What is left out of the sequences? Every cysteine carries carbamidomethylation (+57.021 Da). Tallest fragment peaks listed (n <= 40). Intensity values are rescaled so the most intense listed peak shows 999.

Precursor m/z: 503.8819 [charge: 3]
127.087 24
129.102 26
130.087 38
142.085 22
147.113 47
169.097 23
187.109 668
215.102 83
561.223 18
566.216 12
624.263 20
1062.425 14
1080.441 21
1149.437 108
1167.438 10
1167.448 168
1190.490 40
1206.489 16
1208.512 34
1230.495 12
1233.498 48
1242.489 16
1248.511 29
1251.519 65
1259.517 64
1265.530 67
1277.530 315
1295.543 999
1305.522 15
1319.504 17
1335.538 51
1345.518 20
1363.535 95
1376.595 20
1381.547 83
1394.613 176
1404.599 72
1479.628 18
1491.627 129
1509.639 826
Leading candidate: none found

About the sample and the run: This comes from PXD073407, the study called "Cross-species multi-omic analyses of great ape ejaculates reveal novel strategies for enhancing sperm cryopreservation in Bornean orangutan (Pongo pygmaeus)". Species listed for the study: Pan troglodytes and Pongo pygmaeus. Experimental condition: material: seminal plasma. Cleaved with trypsin. The instrument used was Orbitrap Fusion.